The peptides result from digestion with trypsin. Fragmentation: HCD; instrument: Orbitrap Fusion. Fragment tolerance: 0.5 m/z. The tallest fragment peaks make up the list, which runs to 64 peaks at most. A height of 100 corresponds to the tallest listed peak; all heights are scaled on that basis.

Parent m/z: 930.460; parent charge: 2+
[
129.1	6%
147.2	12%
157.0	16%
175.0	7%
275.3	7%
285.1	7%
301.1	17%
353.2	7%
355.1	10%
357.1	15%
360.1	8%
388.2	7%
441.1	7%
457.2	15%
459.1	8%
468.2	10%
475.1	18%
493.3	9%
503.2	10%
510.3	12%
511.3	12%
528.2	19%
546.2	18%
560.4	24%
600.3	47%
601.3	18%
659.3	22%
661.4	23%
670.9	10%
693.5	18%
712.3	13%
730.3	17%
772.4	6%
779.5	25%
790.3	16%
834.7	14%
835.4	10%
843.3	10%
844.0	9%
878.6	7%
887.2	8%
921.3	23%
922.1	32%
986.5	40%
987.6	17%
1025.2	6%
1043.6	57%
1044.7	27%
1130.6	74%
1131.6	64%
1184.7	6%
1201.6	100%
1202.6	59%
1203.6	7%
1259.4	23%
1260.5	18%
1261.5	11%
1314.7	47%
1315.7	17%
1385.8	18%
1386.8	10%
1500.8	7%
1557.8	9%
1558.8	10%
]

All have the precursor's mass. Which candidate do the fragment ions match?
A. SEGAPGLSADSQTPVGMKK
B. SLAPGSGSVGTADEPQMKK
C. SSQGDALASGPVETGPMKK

C - SSQGDALASGPVETGPMKK. How many b and y ions match? 6 for A, 4 for B and 26 for C.

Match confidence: high
Annotated peaks: 129.1 (y1-18), 147.2 (y1), 157.0 (b2-18), 175.0 (b2), 275.3 (y2), 285.1 (b3-18), 360.1 (b4), 388.2 (y3-18), 457.2 (b5-18), 475.1 (b5), 503.2 (y4), 528.2 (b6-18), 546.2 (b6), 560.4 (y5), 659.3 (b7), 661.4 (y6), 693.5 (y14^2+), 712.3 (b8-18), 730.3 (b8), 772.4 (y7-18), 779.5 (y16^2+), 790.3 (y7), 834.7 (y17-18^2+), 887.2 (y18^2+), 921.3 (precursor-18^2+), 986.5 (y9), 987.6 (y9 iso1), 1043.6 (y10), 1044.7 (y10 iso1), 1130.6 (y11), 1131.6 (y11 iso1), 1184.7 (y12-17), 1201.6 (y12), 1202.6 (y12 iso1), 1314.7 (y13), 1315.7 (y13 iso1), 1385.8 (y14), 1386.8 (y14 iso1), 1500.8 (y15), 1557.8 (y16), 1558.8 (y16 iso1)